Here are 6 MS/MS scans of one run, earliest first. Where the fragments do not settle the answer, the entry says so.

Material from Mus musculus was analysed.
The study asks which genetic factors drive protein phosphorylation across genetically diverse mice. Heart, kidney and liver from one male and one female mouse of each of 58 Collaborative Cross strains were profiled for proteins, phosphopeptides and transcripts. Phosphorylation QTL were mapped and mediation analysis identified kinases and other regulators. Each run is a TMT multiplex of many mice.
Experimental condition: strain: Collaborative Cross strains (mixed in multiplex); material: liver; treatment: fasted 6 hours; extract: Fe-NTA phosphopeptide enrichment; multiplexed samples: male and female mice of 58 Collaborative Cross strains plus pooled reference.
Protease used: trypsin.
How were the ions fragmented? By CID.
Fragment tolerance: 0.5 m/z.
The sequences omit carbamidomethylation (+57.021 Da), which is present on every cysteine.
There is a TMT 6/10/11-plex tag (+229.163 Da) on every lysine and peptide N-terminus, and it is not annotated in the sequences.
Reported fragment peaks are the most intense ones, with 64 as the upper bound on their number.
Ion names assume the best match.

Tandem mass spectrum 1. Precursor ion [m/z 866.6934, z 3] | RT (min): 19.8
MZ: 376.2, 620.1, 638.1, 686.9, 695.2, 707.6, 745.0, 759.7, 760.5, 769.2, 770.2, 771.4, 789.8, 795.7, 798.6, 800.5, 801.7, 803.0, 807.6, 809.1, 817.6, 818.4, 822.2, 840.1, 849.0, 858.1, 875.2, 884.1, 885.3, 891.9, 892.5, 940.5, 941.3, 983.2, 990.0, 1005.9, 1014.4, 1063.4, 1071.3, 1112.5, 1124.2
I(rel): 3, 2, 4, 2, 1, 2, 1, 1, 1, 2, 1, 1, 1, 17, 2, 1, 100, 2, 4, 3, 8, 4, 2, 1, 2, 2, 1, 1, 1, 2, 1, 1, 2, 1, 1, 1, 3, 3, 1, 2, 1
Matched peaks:
* 376.2 = y1
* 638.1 = y9-H3PO4++
* 707.6 = b10-H3PO4++
* 809.1 = y11++
* 817.6 = y12-H3PO4++
* 849.0 = b12++
* 1063.4 = b16-H3PO4++
Best hit: LQNS(ph)DDEDREQGS(ph)DEDK
Probability correct: 99%
Competing matches: none in contention
Modifications: phosphorylation on S4 and phosphorylation on S13 | Chemical formula: C91[13C]8H160N26[15N]2O49P2 | Bond coverage: 3 of 16 | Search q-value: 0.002 | Residues the ladder does not order: L1-D6, E7-G12, S13-D16

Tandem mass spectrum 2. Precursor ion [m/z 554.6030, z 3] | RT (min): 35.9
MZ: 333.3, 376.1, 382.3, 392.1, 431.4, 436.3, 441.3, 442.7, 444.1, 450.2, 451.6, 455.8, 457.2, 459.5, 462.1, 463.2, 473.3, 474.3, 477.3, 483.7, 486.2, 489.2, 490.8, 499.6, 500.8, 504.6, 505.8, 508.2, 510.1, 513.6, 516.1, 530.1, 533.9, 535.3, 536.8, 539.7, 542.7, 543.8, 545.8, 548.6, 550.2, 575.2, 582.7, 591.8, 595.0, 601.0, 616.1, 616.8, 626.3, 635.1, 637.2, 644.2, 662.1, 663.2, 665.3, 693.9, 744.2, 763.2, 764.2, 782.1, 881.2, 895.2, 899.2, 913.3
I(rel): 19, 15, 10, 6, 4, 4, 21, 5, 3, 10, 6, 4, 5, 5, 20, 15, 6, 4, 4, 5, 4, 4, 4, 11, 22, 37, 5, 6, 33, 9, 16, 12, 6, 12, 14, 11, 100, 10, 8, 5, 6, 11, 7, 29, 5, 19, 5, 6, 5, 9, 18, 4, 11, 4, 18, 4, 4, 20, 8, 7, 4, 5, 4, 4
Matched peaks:
* 382.3 = y7++
* 441.3 = b7-H2O++
* 450.2 = b7++
* 451.6 = b8-H3PO4++
* 462.1 = y4
* 489.2 = b3
* 500.8 = b8++
* 510.1 = y10-H3PO4++
* 535.3 = b9-H2O++
* 575.2 = y5
* 591.8 = b10-H2O++
* 601.0 = b10++
* 662.1 = y6
* 663.2 = y6 13C
* 665.3 = b11++
* 763.2 = y7
* 764.2 = y7 13C
* 782.1 = b6-H2O
* 899.2 = b7
Best hit: TASGS(ph)SVTSLEGTR
Probability correct: 55%
Competing matches: TASGSS(ph)VTSLEGTR - 25%; TAS(ph)GSSVTSLEGTR - 10%
Same sequence; the site is what is uncertain.

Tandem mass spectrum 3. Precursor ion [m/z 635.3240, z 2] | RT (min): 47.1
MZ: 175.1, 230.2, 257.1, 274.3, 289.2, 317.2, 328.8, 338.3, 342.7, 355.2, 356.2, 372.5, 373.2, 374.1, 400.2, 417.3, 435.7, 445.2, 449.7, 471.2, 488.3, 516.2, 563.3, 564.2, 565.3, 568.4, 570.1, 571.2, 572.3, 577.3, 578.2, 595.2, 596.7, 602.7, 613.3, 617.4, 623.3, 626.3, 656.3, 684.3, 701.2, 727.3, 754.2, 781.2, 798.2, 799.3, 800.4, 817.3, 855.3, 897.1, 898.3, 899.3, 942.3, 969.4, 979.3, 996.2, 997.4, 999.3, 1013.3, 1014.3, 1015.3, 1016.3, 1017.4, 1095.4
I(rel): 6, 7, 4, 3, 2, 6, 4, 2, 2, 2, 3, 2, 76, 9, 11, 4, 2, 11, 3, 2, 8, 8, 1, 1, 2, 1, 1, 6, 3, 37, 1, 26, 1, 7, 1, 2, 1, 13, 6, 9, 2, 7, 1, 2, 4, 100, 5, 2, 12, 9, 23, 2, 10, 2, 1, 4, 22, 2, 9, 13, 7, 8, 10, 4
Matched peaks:
* 175.1 = y1
* 257.1 = y2-NH3
* 274.3 = y2
* 317.2 = b1
* 328.8 = y6-H3PO4++
* 373.2 = y3
* 417.3 = a3
* 445.2 = b3
* 516.2 = b4
* 626.3 = prec-H2O++
* 656.3 = y6-H3PO4
* 684.3 = b6-H3PO4
* 727.3 = y7-H3PO4
* 799.3 = b7-H3PO4
* 800.4 = b7-H3PO4 13C
* 855.3 = y9-H3PO4
* 997.4 = b9-H3PO4
* 1095.4 = b9
Best hit: SGAAS(ph)VDVVR
Probability correct: 99%
Competing matches: none in contention
Modifications: phosphorylation on S5 | Chemical formula: C47[13C]4H90N14[15N]O20P | Bond coverage: 6 of 9 | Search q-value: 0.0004 | Residues the ladder does not order: G2-A3, S5-D7

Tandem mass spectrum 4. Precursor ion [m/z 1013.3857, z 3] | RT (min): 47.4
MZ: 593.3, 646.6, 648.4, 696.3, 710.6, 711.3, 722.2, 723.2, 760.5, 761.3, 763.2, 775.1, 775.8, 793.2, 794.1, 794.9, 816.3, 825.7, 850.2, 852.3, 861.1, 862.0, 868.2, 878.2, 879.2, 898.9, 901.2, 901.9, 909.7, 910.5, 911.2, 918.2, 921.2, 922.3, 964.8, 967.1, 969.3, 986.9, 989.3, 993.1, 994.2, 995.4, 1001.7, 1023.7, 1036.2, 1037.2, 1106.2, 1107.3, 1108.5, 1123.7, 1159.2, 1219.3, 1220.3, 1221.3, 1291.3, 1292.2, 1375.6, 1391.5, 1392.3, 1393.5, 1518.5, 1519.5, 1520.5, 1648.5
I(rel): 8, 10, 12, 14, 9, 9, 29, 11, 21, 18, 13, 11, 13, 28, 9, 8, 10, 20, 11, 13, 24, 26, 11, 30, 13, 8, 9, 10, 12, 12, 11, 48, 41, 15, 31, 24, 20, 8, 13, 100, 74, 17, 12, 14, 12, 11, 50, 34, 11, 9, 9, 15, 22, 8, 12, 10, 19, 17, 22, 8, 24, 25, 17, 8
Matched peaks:
* 593.3 = b3
* 696.3 = y12++
* 710.6 = b12-H3PO4++
* 722.2 = b4
* 723.2 = b4 13C
* 760.5 = y13++
* 763.2 = y6
* 793.2 = b5
* 794.1 = b5 13C
* 825.7 = y14++
* 850.2 = b6
* 878.2 = y7
* 879.2 = y7 13C
* 901.2 = b15-H2O++
* 910.5 = b15++
* 918.2 = b16-H3PO4++
* 921.2 = b7
* 922.3 = b7 13C
* 993.1 = y8
* 994.2 = y8 13C
* 1001.7 = y17++
* 1106.2 = y9
* 1107.3 = y9 13C
* 1123.7 = y20++
* 1219.3 = y10
* 1220.3 = b10-H3PO4
* 1221.3 = b10-H3PO4 13C
* 1391.5 = y12
* 1518.5 = b12
* 1519.5 = b12 13C
Best hit: M(ox)ESEAGADDS(ph)AEEGDLLDDDDNEDR
Probability correct: 99%
Competing matches: none in contention
Modifications: oxidation on M1 and phosphorylation on S10 | Chemical formula: C111[13C]4H178N30[15N]O61PS | Bond coverage: 14 of 24 | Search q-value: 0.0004 | Residues the ladder does not order: M1-S3, D9-A11, G14-D15, D20-R25

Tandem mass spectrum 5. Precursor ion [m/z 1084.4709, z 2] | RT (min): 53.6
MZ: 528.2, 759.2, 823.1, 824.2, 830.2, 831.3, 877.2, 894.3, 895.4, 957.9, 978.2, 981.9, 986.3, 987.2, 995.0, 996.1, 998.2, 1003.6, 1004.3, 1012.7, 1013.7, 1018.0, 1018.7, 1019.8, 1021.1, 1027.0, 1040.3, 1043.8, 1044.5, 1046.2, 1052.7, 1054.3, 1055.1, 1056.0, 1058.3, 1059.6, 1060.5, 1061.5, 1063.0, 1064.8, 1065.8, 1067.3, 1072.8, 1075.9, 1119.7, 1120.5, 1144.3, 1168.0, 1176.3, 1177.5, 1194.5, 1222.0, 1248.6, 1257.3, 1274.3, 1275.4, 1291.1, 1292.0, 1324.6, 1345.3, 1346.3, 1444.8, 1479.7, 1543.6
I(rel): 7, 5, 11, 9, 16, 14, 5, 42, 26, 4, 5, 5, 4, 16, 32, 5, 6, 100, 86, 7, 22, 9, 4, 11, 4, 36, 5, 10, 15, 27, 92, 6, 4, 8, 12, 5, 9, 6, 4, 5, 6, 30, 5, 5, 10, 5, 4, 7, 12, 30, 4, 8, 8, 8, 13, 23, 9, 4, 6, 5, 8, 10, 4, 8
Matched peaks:
* 528.2 = b3-H3PO4
* 823.1 = y7
* 877.2 = y8-NH3
* 894.3 = y8
* 895.4 = y8 13C
* 1040.3 = b7-H2O
* 1058.3 = b7
* 1176.3 = b9-H3PO4
* 1257.3 = b9-NH3
* 1274.3 = b9
* 1345.3 = b10
Best hit: TQS(ph)GNFNTDAPGM(ox)AEFR
Probability correct: 65%
Competing matches: T(ph)QSGNFNTDAPGM(ox)AEFR - 15%; TQSGNFNT(ph)DAPGM(ox)AEFR - 10%
Same sequence; the site is what is uncertain.

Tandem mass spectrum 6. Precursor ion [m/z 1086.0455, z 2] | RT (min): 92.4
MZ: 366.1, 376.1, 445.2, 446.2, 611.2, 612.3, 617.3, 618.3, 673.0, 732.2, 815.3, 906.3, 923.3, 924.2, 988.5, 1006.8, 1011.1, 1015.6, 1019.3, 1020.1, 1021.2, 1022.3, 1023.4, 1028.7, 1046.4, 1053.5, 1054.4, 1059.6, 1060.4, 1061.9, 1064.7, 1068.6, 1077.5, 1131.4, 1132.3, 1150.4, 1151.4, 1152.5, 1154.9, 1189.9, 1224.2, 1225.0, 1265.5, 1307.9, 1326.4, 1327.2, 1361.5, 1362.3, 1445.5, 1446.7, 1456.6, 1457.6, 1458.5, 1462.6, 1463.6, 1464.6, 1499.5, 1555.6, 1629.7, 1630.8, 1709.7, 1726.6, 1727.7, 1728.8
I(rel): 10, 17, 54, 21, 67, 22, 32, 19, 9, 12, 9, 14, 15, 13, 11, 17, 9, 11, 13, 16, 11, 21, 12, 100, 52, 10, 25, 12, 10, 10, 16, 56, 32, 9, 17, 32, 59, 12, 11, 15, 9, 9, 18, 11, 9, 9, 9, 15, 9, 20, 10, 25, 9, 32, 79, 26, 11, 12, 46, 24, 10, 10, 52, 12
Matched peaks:
* 376.1 = y1
* 445.2 = b2
* 446.2 = b2 13C
* 611.2 = b4-H3PO4
* 612.3 = b4-H3PO4 13C
* 617.3 = y3
* 732.2 = y4 or y11++
* 815.3 = y12++ or y13-H3PO4++
* 906.3 = y6
* 923.3 = b7-H3PO4
* 1053.5 = y7
* 1150.4 = y8
* 1265.5 = b9
* 1456.6 = b12-H3PO4
* 1462.6 = y11
* 1629.7 = y12
* 1630.8 = y12 13C
* 1709.7 = y13-NH3
* 1726.6 = y13
Best hit: TNPS(ph)PTNPFSSDLQK
Probability correct: 85%
Competing matches: TNPSPT(ph)NPFSSDLQK - 15%
Same sequence; the site is what is uncertain.
Modifications: phosphorylation on S4 | Chemical formula: C86[13C]8H150N21[15N]2O33P | Bond coverage: 8 of 14 | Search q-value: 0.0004 | Residues the ladder does not order: T1-N2, P5-N7, S10-D12, L13-Q14